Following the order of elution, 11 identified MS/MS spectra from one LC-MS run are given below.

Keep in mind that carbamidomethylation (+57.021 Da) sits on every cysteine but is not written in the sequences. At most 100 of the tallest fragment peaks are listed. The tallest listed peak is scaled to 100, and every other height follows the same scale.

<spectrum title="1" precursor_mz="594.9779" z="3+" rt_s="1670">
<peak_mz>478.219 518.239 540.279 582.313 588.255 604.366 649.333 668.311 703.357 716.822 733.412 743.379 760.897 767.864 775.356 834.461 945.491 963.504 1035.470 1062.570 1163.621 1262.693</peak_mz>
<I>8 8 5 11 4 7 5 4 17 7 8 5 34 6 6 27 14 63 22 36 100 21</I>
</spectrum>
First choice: YVNGSVTVETEEVTKK
Confidence: high, 99%
Precursor mass error: +4.0 ppm
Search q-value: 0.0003
Fragment assignments: 1163.621 is y10, 963.504 is y8, 1062.570 is y9, 760.897 is y14 2+, 834.461 is y7, 1262.693 is y11, 945.491 is y8-H2O, 582.313 is y10 2+, 733.412 is y6, 604.366 is y5

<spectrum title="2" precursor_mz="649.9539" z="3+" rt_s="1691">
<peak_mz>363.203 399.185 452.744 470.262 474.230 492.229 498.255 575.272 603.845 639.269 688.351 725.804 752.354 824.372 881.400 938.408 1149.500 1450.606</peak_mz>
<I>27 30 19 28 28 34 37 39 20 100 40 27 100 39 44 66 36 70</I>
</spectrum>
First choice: VNFHPNDNEELM(+15.99)ETDK
Confidence: fairly high, 90%
Precursor mass error: +4.2 ppm
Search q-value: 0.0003
Fragment assignments: 639.269 is y5, 752.354 is y6, 1450.606 is y12, 938.408 is b8, 881.400 is y7, 688.351 is y6-CH4SO, 824.372 is b7, 575.272 is y5-CH4SO, 498.255 is b4, 492.229 is y4, 725.804 is y12 2+

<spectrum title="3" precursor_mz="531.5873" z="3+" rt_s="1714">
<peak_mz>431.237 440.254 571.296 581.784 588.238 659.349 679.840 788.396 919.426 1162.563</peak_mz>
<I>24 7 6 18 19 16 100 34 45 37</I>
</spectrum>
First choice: SM(+15.99)PVDKMEEVAQGR
Confidence: fairly high, 90%
Precursor mass error: +4.2 ppm
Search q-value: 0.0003
Fragment assignments: 679.840 is y12 2+, 919.426 is y8, 1162.563 is y10, 788.396 is y7, 431.237 is y4, 581.784 is y10 2+, 659.349 is y6, 440.254 is PVDK internal, 571.296 is PVDKM internal

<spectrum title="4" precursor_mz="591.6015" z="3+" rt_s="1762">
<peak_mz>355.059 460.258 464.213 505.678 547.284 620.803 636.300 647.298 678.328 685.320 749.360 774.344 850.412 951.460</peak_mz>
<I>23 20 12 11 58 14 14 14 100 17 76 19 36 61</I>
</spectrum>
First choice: NSTDASVM(+15.99)TTAMSGVER
Confidence: fairly high, 90%
Precursor mass error: +6.2 ppm
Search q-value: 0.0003
Fragment assignments: 678.328 is y6, 749.360 is y7, 951.460 is y9, 547.284 is y5, 850.412 is y8, 460.258 is y4

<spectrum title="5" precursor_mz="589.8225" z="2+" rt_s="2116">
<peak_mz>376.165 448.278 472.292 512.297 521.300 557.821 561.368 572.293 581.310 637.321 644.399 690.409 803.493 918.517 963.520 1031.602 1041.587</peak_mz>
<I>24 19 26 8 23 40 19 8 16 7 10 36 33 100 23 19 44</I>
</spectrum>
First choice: M(+15.99)LDIELTTVK
Confidence: high, 99%
Precursor mass error: +3.4 ppm
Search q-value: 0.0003
Fragment assignments: 918.517 is y8, 557.821 is p-CH4SO 2+, 690.409 is y6, 803.493 is y7, 561.368 is y5, 448.278 is y4, 1031.602 is y9, 581.310 is p-NH3 2+

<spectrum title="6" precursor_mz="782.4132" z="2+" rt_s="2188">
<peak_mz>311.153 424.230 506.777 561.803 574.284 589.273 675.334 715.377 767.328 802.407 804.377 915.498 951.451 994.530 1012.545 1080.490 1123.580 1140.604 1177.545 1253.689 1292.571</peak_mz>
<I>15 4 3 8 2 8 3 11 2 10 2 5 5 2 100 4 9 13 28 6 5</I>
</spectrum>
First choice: FYIQPLSPTEAAAR
Confidence: fairly high, 90%
Precursor mass error: +1.6 ppm
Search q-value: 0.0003
Fragment assignments: 1012.545 is y10, 1140.604 is y11, 715.377 is y7, 802.407 is y8, 1123.580 is y11-NH3, 561.803 is y11-H2O 2+, 1253.689 is y12, 915.498 is y9, 506.777 is y10 2+, 994.530 is y10-H2O

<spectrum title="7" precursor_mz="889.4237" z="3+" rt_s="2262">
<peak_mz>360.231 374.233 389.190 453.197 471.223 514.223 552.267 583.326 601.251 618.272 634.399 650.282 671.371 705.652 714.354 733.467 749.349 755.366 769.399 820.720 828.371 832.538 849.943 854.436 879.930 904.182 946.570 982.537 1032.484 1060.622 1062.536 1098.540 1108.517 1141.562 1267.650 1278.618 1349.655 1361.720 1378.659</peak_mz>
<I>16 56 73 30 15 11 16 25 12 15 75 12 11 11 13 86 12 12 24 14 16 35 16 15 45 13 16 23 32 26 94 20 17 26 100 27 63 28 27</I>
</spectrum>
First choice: VNTSSELDQDSEDGENNVVFIVQK
Confidence: fairly high, 90%
Precursor mass error: +5.2 ppm
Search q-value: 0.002
Fragment assignments: 733.467 is y6, 634.399 is y5, 832.538 is y7, 1361.720 is y12, 1060.622 is y9, 828.371 is b8-H2O, 360.231 is VFI internal, 946.570 is y8, 618.272 is b6, 471.223 is b5-H2O, 601.251 is b6-NH3

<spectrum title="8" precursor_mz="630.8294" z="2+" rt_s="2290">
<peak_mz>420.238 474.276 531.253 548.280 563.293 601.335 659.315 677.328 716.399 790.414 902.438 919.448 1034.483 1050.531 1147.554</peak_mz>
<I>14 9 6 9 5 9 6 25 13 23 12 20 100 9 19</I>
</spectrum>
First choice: LLDEIEQSWK
Confidence: high, 99%
Precursor mass error: +3.6 ppm
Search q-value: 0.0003
Fragment assignments: 1034.483 is y8, 677.328 is y5, 790.414 is y6, 919.448 is y7, 1147.554 is y9, 902.438 is y7-NH3, 548.280 is y4, 659.315 is y5-H2O, 531.253 is y4-NH3

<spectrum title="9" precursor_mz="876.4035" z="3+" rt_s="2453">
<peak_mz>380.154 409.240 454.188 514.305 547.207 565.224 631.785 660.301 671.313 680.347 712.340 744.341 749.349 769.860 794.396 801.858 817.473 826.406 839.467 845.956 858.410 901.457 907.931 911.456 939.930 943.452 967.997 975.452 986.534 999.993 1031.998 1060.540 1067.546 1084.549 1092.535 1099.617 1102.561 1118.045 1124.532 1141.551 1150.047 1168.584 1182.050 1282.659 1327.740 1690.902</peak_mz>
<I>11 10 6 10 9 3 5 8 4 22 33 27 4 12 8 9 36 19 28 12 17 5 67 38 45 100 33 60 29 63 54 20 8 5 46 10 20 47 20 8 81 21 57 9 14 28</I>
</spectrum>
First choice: TYDGQLAYLDFGM(+15.99)M(+15.99)GDFRPELR
Confidence: fairly high, 90%
Precursor mass error: +2.1 ppm
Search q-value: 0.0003
Fragment assignments: 943.452 is y16-CH4SO 2+, 1150.047 is y20-CH4SO 2+, 907.931 is y15-CH4SO 2+, 999.993 is y17-CH4SO 2+, 975.452 is y16 2+, 1182.050 is y20 2+, 1031.998 is y17 2+, 1092.535 is y19-CH4SO 2+, 939.930 is y15 2+, 817.473 is y6, 744.341 is y12 2+, 1124.532 is y19 2+, 826.406 is y14-CH4SO 2+, 858.410 is y14 2+, 769.860 is y13-CH4SO 2+, 514.305 is y4, 409.240 is y6 2+, 801.858 is y13 2+, 660.301 is b6-H2O, 749.349 is b7, 565.224 is b5

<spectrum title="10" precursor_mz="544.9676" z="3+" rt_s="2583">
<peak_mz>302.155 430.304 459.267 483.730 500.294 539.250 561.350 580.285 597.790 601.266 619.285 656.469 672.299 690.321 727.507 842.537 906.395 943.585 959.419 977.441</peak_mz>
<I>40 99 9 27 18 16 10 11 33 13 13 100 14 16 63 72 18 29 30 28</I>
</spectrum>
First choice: GIAM(+15.99)TEATDALIGLIK
Confidence: fairly high, 90%
Precursor mass error: +0.3 ppm
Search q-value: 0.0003
Fragment assignments: 656.469 is y6, 430.304 is y4, 842.537 is y8, 727.507 is y7, 959.419 is b10-H2O, 943.585 is y9, 977.441 is b10, 906.395 is b9, 690.321 is b7, 672.299 is b7-H2O, 619.285 is b6, 601.266 is b6-H2O

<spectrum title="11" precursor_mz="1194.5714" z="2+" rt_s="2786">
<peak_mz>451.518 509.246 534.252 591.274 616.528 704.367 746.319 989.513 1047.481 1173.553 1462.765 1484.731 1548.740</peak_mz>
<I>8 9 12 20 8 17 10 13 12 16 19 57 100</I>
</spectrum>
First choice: FFVDIAM(+15.99)PSM(+15.99)LDWVLGGNSEK
Confidence: fairly high, 90%
Precursor mass error: +4.4 ppm
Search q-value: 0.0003
Fragment assignments: 1548.740 is y14, 591.274 is y6, 704.367 is y7, 989.513 is y9, 534.252 is y5, 1047.481 is y19 2+, 746.319 is PSM(+15.99)LDW internal, 509.246 is b4

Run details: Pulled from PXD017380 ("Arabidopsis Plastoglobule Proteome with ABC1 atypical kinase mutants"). Organism of origin: Arabidopsis thaliana. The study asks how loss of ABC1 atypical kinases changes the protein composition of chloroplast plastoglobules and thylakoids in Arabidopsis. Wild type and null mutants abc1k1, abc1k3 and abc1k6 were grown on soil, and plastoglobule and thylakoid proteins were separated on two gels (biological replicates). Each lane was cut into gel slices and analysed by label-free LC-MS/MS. Experimental condition: strain: Col-0; time: 2.5 weeks growth; medium: soil, 16 hour photoperiod. For digestion, trypsin was used. These spectra were measured on Q Exactive.